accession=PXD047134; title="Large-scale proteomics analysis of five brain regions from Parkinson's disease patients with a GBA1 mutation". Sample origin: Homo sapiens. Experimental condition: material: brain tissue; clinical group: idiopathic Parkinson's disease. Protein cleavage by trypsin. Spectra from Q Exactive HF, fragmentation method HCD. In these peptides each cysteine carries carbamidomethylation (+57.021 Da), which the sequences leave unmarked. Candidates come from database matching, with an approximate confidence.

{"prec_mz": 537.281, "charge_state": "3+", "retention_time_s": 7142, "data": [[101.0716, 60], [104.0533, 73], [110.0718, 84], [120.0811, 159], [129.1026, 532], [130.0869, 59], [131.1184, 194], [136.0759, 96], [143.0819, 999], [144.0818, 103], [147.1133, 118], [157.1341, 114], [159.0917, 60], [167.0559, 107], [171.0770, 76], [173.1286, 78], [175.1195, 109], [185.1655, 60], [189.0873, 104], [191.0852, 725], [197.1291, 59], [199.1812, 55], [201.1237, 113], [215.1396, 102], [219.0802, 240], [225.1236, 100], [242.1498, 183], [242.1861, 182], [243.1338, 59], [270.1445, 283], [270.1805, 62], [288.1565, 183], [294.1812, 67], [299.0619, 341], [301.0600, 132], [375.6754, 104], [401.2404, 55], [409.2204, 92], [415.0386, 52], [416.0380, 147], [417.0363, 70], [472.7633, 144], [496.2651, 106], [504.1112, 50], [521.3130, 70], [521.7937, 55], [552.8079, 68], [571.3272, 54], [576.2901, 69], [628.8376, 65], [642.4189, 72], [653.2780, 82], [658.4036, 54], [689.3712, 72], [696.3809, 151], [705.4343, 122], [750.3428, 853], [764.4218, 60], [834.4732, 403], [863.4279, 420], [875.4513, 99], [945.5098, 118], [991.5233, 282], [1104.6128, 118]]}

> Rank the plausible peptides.
1. SMSTVIKLPDESFR 0.99

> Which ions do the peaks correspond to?
175.1195: y1 | 409.2204: y3 | 750.3428: y6 | 375.6754: y6 2+ | 863.4279: y7 | 991.5233: y8 | 496.2651: y8 2+ | 1104.6128: y9 | 552.8079: y9 2+ | 696.3809: y12 2+ | 219.0802: b2 | 191.0852: a2 | 270.1445: internal STV-H2O | 288.1565: internal STV | 401.2404: internal STVI | 104.0533: Imm-M | 120.0811: Imm-F

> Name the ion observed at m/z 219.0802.
Peak at m/z 219.0802, assigned b2: the first 2 residues (SM), charge 1+.

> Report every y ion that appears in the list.
y1, y3, y6, y7, y8, y9 and y12.

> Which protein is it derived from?
Plasma membrane calcium-transporting ATPase 2 (ATP2B2, Q01814), residues 608 to 621.